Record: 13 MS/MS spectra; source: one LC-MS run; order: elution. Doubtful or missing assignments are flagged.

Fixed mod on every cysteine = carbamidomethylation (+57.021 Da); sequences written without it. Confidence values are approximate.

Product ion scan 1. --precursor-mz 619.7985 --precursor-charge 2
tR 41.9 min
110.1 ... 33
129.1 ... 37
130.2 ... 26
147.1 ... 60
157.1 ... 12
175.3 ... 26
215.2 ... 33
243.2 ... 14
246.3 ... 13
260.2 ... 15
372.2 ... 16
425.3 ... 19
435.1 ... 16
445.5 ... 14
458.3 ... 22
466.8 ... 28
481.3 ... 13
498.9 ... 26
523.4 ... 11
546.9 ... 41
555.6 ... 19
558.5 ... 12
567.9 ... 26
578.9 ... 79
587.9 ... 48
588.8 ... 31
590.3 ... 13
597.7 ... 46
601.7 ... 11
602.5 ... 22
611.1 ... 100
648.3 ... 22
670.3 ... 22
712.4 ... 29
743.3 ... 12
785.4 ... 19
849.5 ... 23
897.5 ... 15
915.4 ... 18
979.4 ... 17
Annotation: 147.1 y1 +K; 260.2 y2 +I; 712.4 y6; 849.5 y7 +H; 425.3 y7++; 498.9 y8++ +M[Oxidation]; 555.6 y9++ +L; 243.2 b2 +EL; 979.4 b8; 546.9 b9++ +I; 129.1 y1-H2O; 372.2 b3-H2O; 743.3 b6-H2O; 215.2 a2; 611.1 precursor-H2O++; 110.1 Imm-H
Matches:
1) ELM[Oxidation]HSFM[Oxidation]AIK: 99%

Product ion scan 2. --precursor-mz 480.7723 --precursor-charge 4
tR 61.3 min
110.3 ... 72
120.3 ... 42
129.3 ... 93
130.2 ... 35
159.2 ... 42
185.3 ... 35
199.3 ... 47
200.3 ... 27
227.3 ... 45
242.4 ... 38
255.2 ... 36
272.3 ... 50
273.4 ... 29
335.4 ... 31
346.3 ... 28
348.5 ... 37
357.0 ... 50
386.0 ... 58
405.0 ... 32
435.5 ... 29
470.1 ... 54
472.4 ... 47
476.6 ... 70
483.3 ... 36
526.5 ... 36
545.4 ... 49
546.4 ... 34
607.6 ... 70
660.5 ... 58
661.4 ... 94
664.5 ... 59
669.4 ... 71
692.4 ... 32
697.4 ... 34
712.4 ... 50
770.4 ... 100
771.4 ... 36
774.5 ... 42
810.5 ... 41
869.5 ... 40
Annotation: 346.3 y3 +QAK; 483.3 y4 +H; 669.4 y6 +GE; 770.4 y7 +T; 869.5 y8 +V; 435.5 y8++; 712.4 b6; 357.0 b6++; 470.1 b8++ +LL; 526.5 b9++ +L; 476.6 precursor-H2O++++; 120.3 Imm-F; 771.4 y7 13C
Matches:
1) KLGFEHLLLVTGEHQAK: 99%

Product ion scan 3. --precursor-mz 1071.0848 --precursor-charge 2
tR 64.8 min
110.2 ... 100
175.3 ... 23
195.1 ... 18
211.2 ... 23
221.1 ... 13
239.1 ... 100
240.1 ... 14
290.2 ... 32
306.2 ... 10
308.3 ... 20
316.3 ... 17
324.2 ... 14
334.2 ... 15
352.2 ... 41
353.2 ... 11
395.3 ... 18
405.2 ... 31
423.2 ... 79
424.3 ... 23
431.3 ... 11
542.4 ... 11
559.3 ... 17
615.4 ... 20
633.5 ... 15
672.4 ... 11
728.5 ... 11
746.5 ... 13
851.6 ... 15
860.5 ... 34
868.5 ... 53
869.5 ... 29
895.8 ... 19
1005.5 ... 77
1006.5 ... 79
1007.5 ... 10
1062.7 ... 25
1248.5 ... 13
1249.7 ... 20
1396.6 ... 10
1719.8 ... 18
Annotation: 175.3 y1 +R; 431.3 y3 +QQ; 559.3 y4 +Q; 672.4 y5 +L; 868.5 y7 +PV; 1005.5 y8 +H; 1248.5 y11 +GAD; 895.8 y16++; 239.1 b2 +HT; 352.2 b3 +I; 423.2 b4 +A; 633.5 b6 +PL; 746.5 b7 +L; 542.4 y4-NH3; 221.1 b2-H2O; 334.2 b3-H2O; 405.2 b4-H2O; 615.4 b6-H2O; 728.5 b7-H2O; 211.2 a2; 324.2 a3; 395.3 a4; 353.2 b3 13C; 424.3 b4 13C; 869.5 y7 13C
Matches:
1) HTIAPLLFGADHPVLQQQR: 99%

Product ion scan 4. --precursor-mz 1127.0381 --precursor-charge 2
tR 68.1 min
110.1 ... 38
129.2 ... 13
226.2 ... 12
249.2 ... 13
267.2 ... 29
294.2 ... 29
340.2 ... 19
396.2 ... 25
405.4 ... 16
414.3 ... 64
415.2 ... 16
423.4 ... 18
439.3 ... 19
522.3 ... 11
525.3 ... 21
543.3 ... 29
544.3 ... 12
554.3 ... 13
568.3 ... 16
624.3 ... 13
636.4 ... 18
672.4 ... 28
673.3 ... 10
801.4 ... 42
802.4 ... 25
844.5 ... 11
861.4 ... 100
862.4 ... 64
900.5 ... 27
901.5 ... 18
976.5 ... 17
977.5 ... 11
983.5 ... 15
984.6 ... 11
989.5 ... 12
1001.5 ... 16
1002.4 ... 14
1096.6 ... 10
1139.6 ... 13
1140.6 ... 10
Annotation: 294.2 y2 +FK; 423.4 y3 +E; 522.3 y4 +V; 636.4 y5 +N; 861.4 y7 +PQ; 976.5 y8 +D; 1139.6 y9 +Y; 414.3 b3 +LYH; 543.3 b4 +E; 672.4 b5 +E; 801.4 b6 +E; 900.5 b7 +V; 1001.5 b8 +T; 129.2 y1-H2O; 844.5 y7-NH3; 396.2 b3-H2O; 525.3 b4-H2O; 983.5 b8-H2O; 1096.6 b9-H2O; 249.2 a2; 110.1 Imm-H; 415.2 b3 13C; 544.3 b4 13C; 673.3 b5 13C; 802.4 b6 13C; 862.4 y7 13C; 901.5 b7 13C; 977.5 y8 13C; 984.6 b8-H2O 13C; 1140.6 y9 13C
Matches:
1) LYHEEEVTLYDPQNVEFK: 99%

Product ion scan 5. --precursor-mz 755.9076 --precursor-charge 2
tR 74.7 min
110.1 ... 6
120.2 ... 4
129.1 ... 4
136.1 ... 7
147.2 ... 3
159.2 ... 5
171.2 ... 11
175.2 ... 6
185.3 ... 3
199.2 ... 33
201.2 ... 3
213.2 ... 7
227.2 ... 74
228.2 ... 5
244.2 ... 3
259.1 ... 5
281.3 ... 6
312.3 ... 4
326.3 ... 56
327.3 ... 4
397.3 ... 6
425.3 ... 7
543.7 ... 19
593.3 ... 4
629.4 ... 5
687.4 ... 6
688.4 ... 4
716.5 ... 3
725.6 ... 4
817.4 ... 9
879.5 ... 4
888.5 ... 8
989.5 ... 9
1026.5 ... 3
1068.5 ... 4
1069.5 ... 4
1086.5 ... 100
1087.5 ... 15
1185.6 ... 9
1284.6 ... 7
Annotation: 175.2 y1 +R; 629.4 y5; 817.4 y7 +GM; 888.5 y8 +A; 989.5 y9 +T; 1086.5 y10 +P; 543.7 y10++; 1185.6 y11 +V; 593.3 y11++; 1284.6 y12 +V; 227.2 b2 +LI; 326.3 b3 +V; 244.2 y2-H2O; 1068.5 y10-H2O; 199.2 a2; 397.3 a4; 120.2 Imm-F; 136.1 Imm-Y; 1087.5 y10 13C
Matches:
1) LIVVPTAGMGFYSR: 99%

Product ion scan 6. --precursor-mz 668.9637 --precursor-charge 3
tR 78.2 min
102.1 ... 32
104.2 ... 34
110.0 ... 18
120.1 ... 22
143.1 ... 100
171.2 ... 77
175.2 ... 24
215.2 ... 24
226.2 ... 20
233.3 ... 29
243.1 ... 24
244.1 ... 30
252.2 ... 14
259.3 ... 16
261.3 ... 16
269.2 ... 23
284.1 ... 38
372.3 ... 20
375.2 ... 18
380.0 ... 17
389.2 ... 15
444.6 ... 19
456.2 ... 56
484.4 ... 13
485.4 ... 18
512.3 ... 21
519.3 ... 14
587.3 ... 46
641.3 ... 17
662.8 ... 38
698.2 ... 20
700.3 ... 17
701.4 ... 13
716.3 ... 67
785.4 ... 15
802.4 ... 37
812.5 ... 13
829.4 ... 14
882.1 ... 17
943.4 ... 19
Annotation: 456.2 y4; 587.3 y5 +M; 716.3 y6 +E; 829.4 y7 +L; 943.4 y8 +N; 171.2 b2 +AV; 284.1 b3 +L; 802.4 b7; 698.2 y6-H2O; 785.4 b7-NH3; 143.1 a2; 104.2 Imm-M; 110.0 Imm-H; 120.1 Imm-F
Matches:
1) AVLFQNEMENLEMHNEG: 99%

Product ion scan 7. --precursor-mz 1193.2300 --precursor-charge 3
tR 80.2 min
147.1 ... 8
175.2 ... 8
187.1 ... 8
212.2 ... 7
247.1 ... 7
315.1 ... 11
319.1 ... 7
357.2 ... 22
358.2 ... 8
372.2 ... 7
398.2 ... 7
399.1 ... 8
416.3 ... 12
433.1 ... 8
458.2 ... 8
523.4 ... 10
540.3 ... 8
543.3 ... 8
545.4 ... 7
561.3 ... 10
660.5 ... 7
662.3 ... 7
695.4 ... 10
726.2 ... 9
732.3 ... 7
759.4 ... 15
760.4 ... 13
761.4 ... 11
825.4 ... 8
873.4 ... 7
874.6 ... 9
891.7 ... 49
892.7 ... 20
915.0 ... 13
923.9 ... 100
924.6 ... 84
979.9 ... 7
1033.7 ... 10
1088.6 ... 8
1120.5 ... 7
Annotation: 147.1 y1 +K; 357.2 y3 +PL; 458.2 y4 +T; 662.3 y6 +GM[Oxidation]; 759.4 y7 +P; 873.4 y8 +N; 923.9 y17++; 979.9 y18++ +I; 1088.6 y29+++; 187.1 b2 +GE; 315.1 b3 +Q; 416.3 b4 +T; 726.2 b6 +YM[Oxidation]; 825.4 b7 +V; 398.2 b4-H2O; 399.1 b4-NH3; 561.3 b5-H2O; 915.0 y17-NH3++ or y17-H2O++
Matches:
1) GEQTYM[Oxidation]VSENESTFIPPNTIHALENPGM[Oxidation]TPLK: 90%

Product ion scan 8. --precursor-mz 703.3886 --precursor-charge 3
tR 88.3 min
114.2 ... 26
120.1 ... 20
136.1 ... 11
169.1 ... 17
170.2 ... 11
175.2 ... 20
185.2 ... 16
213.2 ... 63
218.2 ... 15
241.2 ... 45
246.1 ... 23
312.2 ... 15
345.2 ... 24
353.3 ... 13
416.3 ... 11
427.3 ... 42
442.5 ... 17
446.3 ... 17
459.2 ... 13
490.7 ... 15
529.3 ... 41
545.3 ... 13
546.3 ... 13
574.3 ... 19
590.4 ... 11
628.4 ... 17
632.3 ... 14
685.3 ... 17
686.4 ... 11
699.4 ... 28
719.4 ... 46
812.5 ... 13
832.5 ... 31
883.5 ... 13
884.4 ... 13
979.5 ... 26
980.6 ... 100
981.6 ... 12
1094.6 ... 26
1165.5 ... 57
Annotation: 175.2 y1 +R; 529.3 y4 +PQE; 628.4 y5 +V; 699.4 y6 +A; 812.5 y7 +L; 883.5 y8 +A; 442.5 y8++; 980.6 y9 +P; 246.1 b2 +NM; 345.2 b3 +V; 416.3 b4 +A; 218.2 a2; 459.2 a5; 981.6 y9 13C
Matches:
1) NMVAAGSGITLLPALAVPQER: 99%

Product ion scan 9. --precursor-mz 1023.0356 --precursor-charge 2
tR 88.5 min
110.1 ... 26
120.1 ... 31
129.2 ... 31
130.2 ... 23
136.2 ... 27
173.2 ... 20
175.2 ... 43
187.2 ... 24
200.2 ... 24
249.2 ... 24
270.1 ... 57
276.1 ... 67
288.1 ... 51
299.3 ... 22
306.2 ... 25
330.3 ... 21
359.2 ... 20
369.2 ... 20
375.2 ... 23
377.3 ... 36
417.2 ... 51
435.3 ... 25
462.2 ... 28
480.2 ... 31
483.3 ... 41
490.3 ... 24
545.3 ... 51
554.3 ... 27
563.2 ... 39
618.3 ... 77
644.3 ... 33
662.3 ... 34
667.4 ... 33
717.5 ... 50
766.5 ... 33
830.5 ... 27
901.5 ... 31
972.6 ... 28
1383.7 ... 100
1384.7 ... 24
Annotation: 462.2 y5; 618.3 y7 +GV; 717.5 y8 +V; 830.5 y9 +L; 901.5 y10 +A; 972.6 y11 +A; 1383.7 y16; 187.2 b2 +DA; 288.1 b3 +T; 435.3 b4 +F; 563.2 b5 +Q; 662.3 b6 +V; 330.3 y4-H2O; 270.1 b3-H2O; 417.2 b4-H2O; 545.3 b5-H2O; 644.3 b6-H2O; 120.1 Imm-F; 1384.7 y16 13C
Matches:
1) DATFQVPGGSIAALVGVNGSGK: 99%

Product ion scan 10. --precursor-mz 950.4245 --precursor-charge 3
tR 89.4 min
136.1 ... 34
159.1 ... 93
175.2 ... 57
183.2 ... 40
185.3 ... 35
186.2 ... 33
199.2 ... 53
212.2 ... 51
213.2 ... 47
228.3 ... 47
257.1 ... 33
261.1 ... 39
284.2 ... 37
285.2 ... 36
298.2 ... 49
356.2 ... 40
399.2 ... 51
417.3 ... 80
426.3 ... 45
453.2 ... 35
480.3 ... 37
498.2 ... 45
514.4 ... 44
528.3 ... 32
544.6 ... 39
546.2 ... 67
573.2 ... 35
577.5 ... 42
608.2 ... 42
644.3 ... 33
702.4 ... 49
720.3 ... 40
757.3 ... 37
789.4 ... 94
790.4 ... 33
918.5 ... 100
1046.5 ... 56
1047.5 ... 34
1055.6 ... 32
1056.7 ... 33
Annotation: 175.2 y1 +R; 417.3 y4 +GAN; 546.2 y5 +E; 702.4 y7 +GV; 789.4 y8 +S; 918.5 y9 +E; 1046.5 y10 +Q; 261.1 b2 +LF; 757.3 b6; 399.2 y4-H2O; 159.1 Imm-W; 790.4 y8 13C; 1047.5 y10 13C
Matches:
1) LFMM[Oxidation]FASPADM[Oxidation]TLEWQESGVEGANR: 55%
2) LFM[Oxidation]MFASPADM[Oxidation]TLEWQESGVEGANR: 30%
3) LFM[Oxidation]M[Oxidation]FASPADMTLEWQESGVEGANR: 5%

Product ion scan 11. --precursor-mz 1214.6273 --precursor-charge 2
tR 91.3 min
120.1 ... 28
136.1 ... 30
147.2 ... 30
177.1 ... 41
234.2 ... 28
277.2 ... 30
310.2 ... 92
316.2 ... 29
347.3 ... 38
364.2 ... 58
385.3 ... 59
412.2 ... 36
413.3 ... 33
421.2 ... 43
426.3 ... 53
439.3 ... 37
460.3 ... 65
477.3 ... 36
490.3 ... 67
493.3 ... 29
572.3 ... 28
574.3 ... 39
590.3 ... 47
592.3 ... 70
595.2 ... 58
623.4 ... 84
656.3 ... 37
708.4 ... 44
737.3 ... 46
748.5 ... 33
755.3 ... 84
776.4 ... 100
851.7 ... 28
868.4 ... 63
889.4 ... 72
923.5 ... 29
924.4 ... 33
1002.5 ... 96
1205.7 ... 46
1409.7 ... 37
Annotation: 147.2 y1 +K; 310.2 y2 +Y; 439.3 y3 +E; 595.2 y5 +GV; 708.4 y6 +L; 1409.7 y12; 656.3 b6; 412.2 b4-H2O; 776.4 b7-NH3; 889.4 b8-NH3; 1002.5 b9-NH3; 1205.7 precursor-H2O++; 120.1 Imm-F; 136.1 Imm-Y
Matches:
1) QPGFPEHILPAYLEQLGVEYK: 90%

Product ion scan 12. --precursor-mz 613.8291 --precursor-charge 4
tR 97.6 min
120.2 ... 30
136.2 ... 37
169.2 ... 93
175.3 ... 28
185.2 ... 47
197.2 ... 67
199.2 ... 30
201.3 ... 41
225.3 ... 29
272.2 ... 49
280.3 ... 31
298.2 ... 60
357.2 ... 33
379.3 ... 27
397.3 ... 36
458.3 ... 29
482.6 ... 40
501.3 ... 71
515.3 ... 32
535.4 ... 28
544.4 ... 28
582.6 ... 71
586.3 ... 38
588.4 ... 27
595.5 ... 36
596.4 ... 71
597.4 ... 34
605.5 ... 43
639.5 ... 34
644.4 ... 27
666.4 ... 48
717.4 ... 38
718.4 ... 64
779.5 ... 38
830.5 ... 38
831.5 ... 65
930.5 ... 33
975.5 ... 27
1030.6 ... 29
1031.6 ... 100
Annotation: 175.3 y1 +R; 458.3 y4 +LGL; 595.5 y5 +H; 666.4 y6 +A; 779.5 y7 +L; 482.6 y9++ +AL; 718.4 y14++; 201.3 b3++ +RPM[Oxidation]; 644.4 b6 +SVG; 544.4 b11-H2O++
Matches:
1) RPM[Oxidation]SVGTGSESAIAEALLAHLGLR: 90%

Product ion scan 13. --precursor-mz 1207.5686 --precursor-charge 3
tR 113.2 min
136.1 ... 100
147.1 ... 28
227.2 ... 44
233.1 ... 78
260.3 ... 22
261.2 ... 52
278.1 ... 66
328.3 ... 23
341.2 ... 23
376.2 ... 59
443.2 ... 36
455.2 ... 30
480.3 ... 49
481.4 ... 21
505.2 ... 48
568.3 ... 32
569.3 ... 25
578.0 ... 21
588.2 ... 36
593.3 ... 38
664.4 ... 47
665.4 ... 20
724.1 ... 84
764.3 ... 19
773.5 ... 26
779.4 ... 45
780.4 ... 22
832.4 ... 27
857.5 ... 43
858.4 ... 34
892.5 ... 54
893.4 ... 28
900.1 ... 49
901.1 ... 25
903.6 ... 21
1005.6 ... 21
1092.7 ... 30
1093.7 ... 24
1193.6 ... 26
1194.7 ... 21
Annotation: 147.1 y1 +K; 260.3 y2 +I; 480.3 y4 +GY; 593.3 y5 +L; 664.4 y6 +A; 779.4 y7 +D; 892.5 y8 +L; 1005.6 y9 +L; 1092.7 y10 +S; 1193.6 y11 +T; 900.1 y16++; 278.1 b2 +YN; 588.2 b5-NH3; 136.1 Imm-Y; 481.4 y4 13C; 665.4 y6 13C; 780.4 y7 13C; 893.4 y8 13C; 1093.7 y10 13C; 1194.7 y11 13C
Matches:
1) YNPETDTAPHSAFYEVPYDETTSLLDALGYIK: 90%

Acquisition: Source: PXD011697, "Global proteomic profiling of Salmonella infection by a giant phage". The sample: organism: Salmonella enterica serovar Typhimurium; material: cells; medium: M9CA medium with glucose. Proteins were digested with trypsin. The instrument used was Orbitrap Fusion Lumos. Expect fragment mass errors of up to 0.5 m/z.